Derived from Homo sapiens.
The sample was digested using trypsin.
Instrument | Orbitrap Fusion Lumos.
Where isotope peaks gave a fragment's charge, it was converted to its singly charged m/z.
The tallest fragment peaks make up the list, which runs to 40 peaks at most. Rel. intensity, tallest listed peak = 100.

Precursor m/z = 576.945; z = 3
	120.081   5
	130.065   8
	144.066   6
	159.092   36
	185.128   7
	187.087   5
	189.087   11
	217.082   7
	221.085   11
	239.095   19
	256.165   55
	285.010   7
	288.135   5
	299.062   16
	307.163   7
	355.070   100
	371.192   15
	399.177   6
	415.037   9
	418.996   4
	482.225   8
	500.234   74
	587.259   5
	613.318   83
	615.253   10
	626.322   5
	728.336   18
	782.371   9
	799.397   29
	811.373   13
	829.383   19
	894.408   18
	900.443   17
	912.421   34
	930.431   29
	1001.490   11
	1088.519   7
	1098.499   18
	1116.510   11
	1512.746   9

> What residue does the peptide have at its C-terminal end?
Arginine (R)

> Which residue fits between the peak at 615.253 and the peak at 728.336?
Observed difference: 113.083. Matching residue: leucine or isoleucine (L/I). Residue mass: 113.084.

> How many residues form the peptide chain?
The peptide is 14 residues long.

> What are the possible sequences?
DTFNHLTTWLEDAR(+10) (prob. 99%)

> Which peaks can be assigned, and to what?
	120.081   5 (immonium F)
	130.065   8 (?)
	144.066   6 (?)
	159.092   36 (immonium W)
	185.128   7 (y1)
	187.087   5 (?)
	189.087   11 (a2)
	217.082   7 (b2)
	221.085   11 (?)
	239.095   19 (?)
	256.165   55 (y2)
	285.010   7 (?)
	288.135   5 (TW internal)
	299.062   16 (?)
	307.163   7 (y5++)
	355.070   100 (?)
	371.192   15 (y3)
	399.177   6 (FNH internal)
	415.037   9 (?)
	418.996   4 (?)
	482.225   8 (y4-H2O)
	500.234   74 (y4)
	587.259   5 (a5)
	613.318   83 (y5)
	615.253   10 (b5)
	626.322   5 (y10++)
	728.336   18 (b6)
	782.371   9 (y6-NH3)
	799.397   29 (y6)
	811.373   13 (b7-H2O)
	829.383   19 (b7)
	894.408   18 (?)
	900.443   17 (y7)
	912.421   34 (b8-H2O)
	930.431   29 (b8)
	1001.490   11 (y8)
	1088.519   7 (a9)
	1098.499   18 (b9-H2O)
	1116.510   11 (b9)
	1512.746   9 (y12)

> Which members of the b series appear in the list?
b2, b5, b6, b7, b8 and b9.

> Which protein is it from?
Ras-related protein Rab-2A (RAB2A, P61019), residues 92 to 105.

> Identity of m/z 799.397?
For m/z 799.397, the assignment is y6: the last 6 residues (WLEDAR), charge 1+.

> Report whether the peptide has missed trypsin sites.
No missed cleavages.